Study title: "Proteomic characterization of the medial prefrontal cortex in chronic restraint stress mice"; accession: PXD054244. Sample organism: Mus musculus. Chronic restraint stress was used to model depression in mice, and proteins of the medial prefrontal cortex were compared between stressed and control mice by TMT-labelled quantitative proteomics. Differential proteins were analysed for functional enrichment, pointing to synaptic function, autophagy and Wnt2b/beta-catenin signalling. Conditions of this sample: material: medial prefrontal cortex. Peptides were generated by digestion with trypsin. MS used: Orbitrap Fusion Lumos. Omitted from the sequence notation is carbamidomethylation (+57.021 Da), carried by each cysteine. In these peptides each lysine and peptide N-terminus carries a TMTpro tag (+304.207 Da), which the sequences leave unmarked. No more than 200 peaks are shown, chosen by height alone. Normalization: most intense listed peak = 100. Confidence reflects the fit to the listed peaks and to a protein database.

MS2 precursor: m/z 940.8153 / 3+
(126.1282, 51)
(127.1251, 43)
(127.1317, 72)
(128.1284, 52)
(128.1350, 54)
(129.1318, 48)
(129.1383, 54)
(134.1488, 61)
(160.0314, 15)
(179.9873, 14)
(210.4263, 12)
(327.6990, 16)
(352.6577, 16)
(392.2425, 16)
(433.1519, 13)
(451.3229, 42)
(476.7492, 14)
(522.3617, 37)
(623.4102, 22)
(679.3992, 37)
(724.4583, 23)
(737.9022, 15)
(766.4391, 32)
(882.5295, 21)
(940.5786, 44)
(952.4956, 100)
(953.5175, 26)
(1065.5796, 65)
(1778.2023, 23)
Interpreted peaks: 126.1282: tag reporter, 127.1251: tag reporter, 127.1317: tag reporter, 128.1284: tag reporter, 128.1350: tag reporter, 129.1318: tag reporter, 129.1383: tag reporter, 134.1488: tag reporter, 433.1519: int CGSQ, 451.3229: y1, 522.3617: y2, 623.4102: y3, 679.3992: b4, 724.4583: y4, 766.4391: b5, 882.5295: y6, 952.4956: b7, 1065.5796: b8
Proposed sequence: SSSISGEICGSQQAGGGAGTTTAK (90%)
PTMs: only the fixed ones; Formula: C102[13C]14H196N30[15N]4O44S; Calculated mass: 2819.4216 Da; Error: +0.9 ppm; Bond coverage: 9 of 23; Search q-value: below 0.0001; From protein: Regulating synaptic membrane exocytosis protein 3 (Rims3, Q80U57); Location: 20-43; Species: Mus musculus; Residues whose order the peaks leave open: S1-I4, G6-E7, C9-A18, G19-T20